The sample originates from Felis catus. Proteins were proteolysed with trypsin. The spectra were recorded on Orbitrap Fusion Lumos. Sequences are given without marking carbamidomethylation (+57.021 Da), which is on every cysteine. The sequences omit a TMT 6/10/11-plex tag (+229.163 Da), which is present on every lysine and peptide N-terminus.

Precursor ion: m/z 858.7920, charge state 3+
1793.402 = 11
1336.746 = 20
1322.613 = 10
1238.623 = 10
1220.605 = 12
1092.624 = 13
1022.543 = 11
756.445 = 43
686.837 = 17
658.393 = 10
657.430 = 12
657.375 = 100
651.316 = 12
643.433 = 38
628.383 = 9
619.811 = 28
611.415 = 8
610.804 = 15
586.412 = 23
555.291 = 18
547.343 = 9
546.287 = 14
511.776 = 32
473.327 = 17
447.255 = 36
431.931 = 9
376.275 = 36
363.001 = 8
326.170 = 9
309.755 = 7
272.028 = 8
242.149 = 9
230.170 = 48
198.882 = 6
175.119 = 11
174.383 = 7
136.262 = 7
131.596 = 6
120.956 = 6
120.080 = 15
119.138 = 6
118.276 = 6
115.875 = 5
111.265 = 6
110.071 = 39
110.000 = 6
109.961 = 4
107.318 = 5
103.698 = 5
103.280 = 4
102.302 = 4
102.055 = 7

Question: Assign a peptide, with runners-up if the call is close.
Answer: GAALDVHESEPFSFSQGPLK
Match confidence: confident

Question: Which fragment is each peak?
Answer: b5 (657.38) | intact tag (230.17) | b6 (756.45) | imm(H) (110.07) | y4 (643.43) | y1 (376.28) | b7++ (447.26) | b8++ (511.78) | b10++ (619.81) | y3 (586.41) | y10 (1336.75) | b9++ (555.29) | imm(F) (120.08) | b10-H2O++ (610.80) | b9-H2O++ (546.29) | y8 (1092.62) | b10-H2O (1220.61) | b8 (1022.54) | b10 (1238.62) | imm(E) (102.06)

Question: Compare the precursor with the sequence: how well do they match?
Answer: The mass error is +0.4 ppm, as the calculated m/z is 858.7917.

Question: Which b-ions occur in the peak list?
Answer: b5, b6, b7, b8, b9 and b10.

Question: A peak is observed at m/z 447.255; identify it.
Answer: The ion b7++ gives the peak at m/z 447.255; it corresponds to the first 7 residues (GAALDVH), charge 2+.

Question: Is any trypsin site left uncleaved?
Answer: No site was missed.